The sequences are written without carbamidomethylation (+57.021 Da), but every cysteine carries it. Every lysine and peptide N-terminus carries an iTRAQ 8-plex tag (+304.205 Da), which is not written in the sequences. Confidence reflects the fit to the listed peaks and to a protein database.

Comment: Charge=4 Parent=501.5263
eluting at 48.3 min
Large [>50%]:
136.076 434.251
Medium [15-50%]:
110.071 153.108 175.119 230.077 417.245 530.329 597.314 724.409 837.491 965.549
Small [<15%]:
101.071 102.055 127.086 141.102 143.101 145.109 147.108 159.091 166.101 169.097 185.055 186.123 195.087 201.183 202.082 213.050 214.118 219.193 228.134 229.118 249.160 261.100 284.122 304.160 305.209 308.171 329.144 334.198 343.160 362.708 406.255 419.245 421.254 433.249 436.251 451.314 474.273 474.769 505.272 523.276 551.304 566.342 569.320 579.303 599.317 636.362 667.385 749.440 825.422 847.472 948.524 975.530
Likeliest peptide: EYLDNVQLGHILER
Chance of being right: 99%
Mass error: -1.5 ppm | Explained intensity: 75% | Backbone bonds with an ion: 11 of 13
Marked peaks:
imm(Q)	101.071
imm(E)	102.055
imm(H)	110.071
imm(Y)	136.076
y1	175.119
NV-CO internal	186.123
GH internal	195.087
DN-CO internal	202.082
NV internal	214.118
VQ internal	228.134
LD internal	229.118
DN internal	230.077
y2	304.160
tag ion	305.209
LGH internal	308.171
DNV internal	329.144
y5++	334.198
LDN internal	343.160
y6++	362.708
a1	406.255
y3	417.245
y7++	419.245
LGHI internal	421.254
b1	434.251
y8-H2O++	474.273
y8-NH3++	474.769
y4	530.329
a2	569.320
b2-H2O	579.303
b2	597.314
y5	667.385
y6	724.409
b4	825.422
y7	837.491
y8-NH3	948.524
y8	965.549

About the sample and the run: The protease used was trypsin. Data acquired on Q Exactive.